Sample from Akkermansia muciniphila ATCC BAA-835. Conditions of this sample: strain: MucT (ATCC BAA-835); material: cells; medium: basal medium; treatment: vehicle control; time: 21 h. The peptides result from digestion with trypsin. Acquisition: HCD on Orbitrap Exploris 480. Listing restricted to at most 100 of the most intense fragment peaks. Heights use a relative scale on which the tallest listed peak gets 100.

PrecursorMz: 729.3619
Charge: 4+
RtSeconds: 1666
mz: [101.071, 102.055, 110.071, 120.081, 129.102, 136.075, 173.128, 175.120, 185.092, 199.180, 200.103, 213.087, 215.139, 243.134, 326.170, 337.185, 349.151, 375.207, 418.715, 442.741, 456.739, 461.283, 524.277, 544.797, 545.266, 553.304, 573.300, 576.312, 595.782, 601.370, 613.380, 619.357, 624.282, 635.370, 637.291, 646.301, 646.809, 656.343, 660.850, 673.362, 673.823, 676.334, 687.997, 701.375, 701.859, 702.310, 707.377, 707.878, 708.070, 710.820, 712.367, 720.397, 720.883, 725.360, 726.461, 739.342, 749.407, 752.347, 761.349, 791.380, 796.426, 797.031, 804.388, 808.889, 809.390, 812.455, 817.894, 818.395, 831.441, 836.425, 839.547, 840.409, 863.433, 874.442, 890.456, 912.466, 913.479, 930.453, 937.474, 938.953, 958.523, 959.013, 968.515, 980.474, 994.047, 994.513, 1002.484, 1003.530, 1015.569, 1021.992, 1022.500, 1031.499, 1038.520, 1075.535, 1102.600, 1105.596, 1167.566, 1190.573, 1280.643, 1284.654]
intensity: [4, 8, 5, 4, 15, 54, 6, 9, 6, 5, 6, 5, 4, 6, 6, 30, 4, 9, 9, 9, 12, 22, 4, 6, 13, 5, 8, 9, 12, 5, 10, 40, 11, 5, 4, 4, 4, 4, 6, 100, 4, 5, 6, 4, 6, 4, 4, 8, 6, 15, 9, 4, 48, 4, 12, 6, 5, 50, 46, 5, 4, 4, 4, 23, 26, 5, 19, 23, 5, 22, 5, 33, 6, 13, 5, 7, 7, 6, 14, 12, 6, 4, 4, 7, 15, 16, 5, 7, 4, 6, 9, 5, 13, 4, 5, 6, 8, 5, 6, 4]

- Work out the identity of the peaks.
  461.283 y4, 576.312 y5, 673.362 y6, 337.185 y6++, 836.425 y7, 418.715 y7++, 937.474 y8, 1038.520 y9, 1167.566 y10, 1280.643 y11, 635.370 b5, 749.407 b6, 375.207 b6++, 912.466 b7, 456.739 b7++, 1075.535 b8, 1190.573 b9, 595.782 b9++, 646.301 b10++, 710.820 b11++, 761.349 b12++, 817.894 b13++, 874.442 b14++, 938.953 b15++, 129.102 y1-H2O, 656.343 y6-NH3, 637.291 b10-H2O++, 702.310 b11-NH3++, 752.347 b12-H2O++, 808.889 b13-H2O++, 809.390 b13-NH3++, 930.453 b15-NH3++, 980.474 b16-H2O++, 1031.499 b17-NH3++, 199.180 a2, 185.092 int. PD-CO, 213.087 int. PD, 215.139 int. TI, 243.134 int. LE, 102.055 imm E, 110.071 imm H, 136.075 imm Y, 818.395 b13++ isotope

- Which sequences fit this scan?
  LLDRHNYYDTETILETTYPDTGRK (confidence 99%)

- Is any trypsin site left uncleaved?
  2; cleavage was missed after R4 and R23.